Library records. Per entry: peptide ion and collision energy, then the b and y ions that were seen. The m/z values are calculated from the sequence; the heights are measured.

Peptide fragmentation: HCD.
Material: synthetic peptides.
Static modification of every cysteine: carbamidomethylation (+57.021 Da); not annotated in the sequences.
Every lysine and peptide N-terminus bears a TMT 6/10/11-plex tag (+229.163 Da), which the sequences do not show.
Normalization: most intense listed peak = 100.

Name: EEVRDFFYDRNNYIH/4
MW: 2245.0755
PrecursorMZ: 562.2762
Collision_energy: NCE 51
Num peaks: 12
156.077 100 y1
269.161 3 y2
359.213 22 b1
372.216 5 b4^2
429.730 22 b5^2
488.255 26 b2
503.264 5 b6^2
529.598 2 b10^3
576.798 4 b7^2
587.324 6 b3
658.330 2 b8^2
715.843 7 b9^2

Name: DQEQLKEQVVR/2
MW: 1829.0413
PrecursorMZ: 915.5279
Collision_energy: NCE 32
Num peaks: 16
175.119 30 y1
274.187 7 y2
345.197 22 b1
501.314 21 y4
602.298 8 b3
614.882 17 y8^2
630.357 10 y5
730.357 10 b4
743.433 100 y10^2
778.938 8 b9^2
828.472 31 b10^2
1100.699 9 y7
1200.699 7 b6
1329.741 18 b7
1485.859 14 y10
1655.937 14 b10

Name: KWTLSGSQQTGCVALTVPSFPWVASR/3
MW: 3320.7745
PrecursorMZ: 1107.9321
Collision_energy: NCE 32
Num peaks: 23
175.119 5 y1
262.151 5 y2
333.188 5 y3
587.428 5 b1
673.895 7 b8^2
715.389 18 y6
737.925 20 b9^2
788.448 20 b10^2
816.959 14 b11^2
862.457 5 y7
896.974 48 b12^2
946.509 45 b13^2
949.489 5 y8
982.027 68 b14^2
987.639 5 b4
1038.569 27 b15^2
1046.542 100 y9
1089.093 7 b16^2
1145.610 16 y10
1246.658 27 y11
1359.742 14 y12
1430.779 14 y13
1529.848 5 y14

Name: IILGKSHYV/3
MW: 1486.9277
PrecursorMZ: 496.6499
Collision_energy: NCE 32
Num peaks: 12
281.150 20 y2
343.254 6 b1
418.208 3 y3
456.338 8 b2
460.264 1 y6^2
492.355 30 b5^2
505.241 1 y4
535.871 100 b6^2
569.422 2 b3
604.400 81 b7^2
626.444 1 b4
685.932 1 b8^2

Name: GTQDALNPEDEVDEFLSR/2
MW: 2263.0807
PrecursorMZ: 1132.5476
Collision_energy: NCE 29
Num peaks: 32
175.119 14 y1
262.151 5 y2
287.192 7 b1
375.235 5 y3
388.239 9 b2
516.298 14 b3
522.303 20 y4
631.325 97 b4
651.346 74 y5
702.362 32 b5
766.373 9 y6
815.446 44 b6
865.441 13 y7
929.489 100 b7
994.484 57 y8
1026.542 2 b8
1109.511 17 y9
1155.584 12 b9
1238.554 3 y10
1270.611 44 b10
1335.606 76 y11
1399.654 13 b11
1449.649 33 y12
1498.722 6 b12
1562.733 13 y13
1613.749 39 b13
1633.770 63 y14
1742.792 10 b14
1748.797 9 y15
1876.856 3 y16
1889.860 4 b15
1977.904 3 y17

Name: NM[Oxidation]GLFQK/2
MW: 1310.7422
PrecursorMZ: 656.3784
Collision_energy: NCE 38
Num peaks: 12
344.213 100 b1
376.276 85 y1
491.249 13 b2
504.334 61 y2
548.270 7 b3
651.403 68 y3
661.354 16 b4
764.487 16 y4
808.422 8 b5
821.508 50 y5
936.481 7 b6
968.544 4 y6